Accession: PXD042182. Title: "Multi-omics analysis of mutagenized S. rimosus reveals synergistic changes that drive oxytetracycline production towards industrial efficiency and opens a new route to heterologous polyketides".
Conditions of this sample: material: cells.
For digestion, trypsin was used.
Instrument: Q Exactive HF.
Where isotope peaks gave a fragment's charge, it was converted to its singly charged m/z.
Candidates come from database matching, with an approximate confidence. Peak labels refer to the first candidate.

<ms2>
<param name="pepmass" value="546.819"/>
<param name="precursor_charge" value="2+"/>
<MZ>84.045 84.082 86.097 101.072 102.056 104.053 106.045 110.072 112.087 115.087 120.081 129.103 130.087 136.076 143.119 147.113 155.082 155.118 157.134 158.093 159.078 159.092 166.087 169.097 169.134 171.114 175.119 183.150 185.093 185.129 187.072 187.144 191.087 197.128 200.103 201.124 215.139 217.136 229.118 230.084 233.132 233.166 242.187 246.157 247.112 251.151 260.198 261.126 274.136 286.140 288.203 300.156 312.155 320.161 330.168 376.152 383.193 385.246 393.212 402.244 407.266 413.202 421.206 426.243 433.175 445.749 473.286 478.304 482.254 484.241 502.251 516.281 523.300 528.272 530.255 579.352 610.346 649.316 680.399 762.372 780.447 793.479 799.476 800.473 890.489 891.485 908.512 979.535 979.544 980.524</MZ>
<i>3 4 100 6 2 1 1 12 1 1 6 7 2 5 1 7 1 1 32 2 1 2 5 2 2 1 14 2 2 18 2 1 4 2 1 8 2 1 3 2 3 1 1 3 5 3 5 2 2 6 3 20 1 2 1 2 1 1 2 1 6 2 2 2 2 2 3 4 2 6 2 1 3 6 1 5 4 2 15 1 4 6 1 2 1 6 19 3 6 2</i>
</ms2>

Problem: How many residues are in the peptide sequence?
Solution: 10 amino acid residues.

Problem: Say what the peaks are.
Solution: 147.113 y1, 260.198 y2, 407.266 y3, 478.304 y4, 579.352 y5, 680.399 y6, 793.479 y7, 908.512 y8, 979.544 y9, 185.129 b2, 300.156 b3, 129.103 y1-18, 130.087 y1-17, 242.187 y2-18, 891.485 y8-17, 157.134 a2, 159.078 int(AD-28), 187.072 int(AD), 187.144 int(IT-28), 197.128 int(IT-18), 201.124 int(DI-28), 215.139 int(IT), 229.118 int(DI), 312.155 int(DIT-18), 320.161 int(TAF), 330.168 int(DIT), 421.206 int(TTAF), 84.082 imm(K-17), 86.097 imm(L/I), 120.081 imm(F)

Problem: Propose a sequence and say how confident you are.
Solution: LADITTAFLK
Reliability: 0.99